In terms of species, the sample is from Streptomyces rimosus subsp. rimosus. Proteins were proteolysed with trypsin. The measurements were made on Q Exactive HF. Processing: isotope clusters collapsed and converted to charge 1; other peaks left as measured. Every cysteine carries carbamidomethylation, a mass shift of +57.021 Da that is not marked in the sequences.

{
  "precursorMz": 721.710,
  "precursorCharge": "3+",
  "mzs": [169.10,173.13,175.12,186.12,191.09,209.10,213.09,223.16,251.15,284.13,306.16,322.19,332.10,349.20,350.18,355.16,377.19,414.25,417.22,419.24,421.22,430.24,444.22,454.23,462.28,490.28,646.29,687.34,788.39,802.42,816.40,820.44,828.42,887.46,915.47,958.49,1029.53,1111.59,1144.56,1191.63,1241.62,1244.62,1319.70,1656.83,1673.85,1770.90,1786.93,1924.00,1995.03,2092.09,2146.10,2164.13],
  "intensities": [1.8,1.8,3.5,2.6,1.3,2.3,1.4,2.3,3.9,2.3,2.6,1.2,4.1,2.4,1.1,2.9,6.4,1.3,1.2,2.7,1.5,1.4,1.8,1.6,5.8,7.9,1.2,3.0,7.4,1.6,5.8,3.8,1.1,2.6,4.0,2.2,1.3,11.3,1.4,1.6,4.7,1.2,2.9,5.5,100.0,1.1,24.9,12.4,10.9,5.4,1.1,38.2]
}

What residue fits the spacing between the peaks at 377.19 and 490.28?
The separation is 113.09, consistent with leucine or isoleucine (L/I) at residue mass 113.08.

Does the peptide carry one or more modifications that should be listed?
No, nothing to report.

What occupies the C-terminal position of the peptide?
R (arginine).

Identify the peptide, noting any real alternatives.
1. APAHLPQEQSQRPGHVPSAR (prob. 0.99)

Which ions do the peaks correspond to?
y15 1673.85
y16 1786.93
y17 1924.00
y18 1995.03
b5 490.28
b4 377.19
a5 462.28
y15-NH3 1656.83
y19 2092.09
HL internal 251.15
y8 820.44
y1 175.12
y12 1319.70
PQE internal 355.16
PAHL internal 419.24
PAH internal 306.16
a4 349.20
HL-CO internal 223.16
AH internal 209.10
b2 169.10
y11 1191.63
HVPS internal 421.22
y4 430.24
AHL internal 322.19
y15-H2O²⁺ 828.42